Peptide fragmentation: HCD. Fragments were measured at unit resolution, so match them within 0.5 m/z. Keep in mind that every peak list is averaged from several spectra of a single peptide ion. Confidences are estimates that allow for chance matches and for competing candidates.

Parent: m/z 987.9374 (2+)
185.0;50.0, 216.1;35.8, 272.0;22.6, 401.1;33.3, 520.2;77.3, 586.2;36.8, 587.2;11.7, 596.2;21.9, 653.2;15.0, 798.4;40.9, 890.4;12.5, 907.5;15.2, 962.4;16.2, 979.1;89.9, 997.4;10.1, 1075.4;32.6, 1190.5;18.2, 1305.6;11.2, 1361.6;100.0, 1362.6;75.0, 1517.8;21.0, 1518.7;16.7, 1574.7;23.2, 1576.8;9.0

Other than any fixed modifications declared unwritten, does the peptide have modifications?
No reportable modification.

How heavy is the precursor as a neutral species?
It is 1973.860 Da, since (m/z − 1.00728) × 2 gives that value.

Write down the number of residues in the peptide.
It contains 19 residues.

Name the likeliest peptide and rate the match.
* SPSEGGVGNDNYYDSASKK (almost certain)

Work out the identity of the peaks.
{"520.2": "y5", "798.4": "y7", "1075.4": "y9", "1190.5": "y10", "1361.6": "y12", "1517.8": "y14", "1574.7": "y15", "185.0": "b2", "272.0": "b3", "401.1": "b4", "596.2": "b7-H2O", "653.2": "b8-H2O", "997.4": "b11-NH3", "586.2": "a7", "979.1": "parent-H2O++", "1362.6": "y12 iso1", "1518.7": "y14 iso1"}

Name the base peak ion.
Ion y12 is the peak at m/z 1361.6: the last 12 residues (GNDNYYDSASKK), charge 1+.

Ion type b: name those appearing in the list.
b2, b3 and b4.

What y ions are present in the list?
y5, y7, y9, y10, y12, y14 and y15.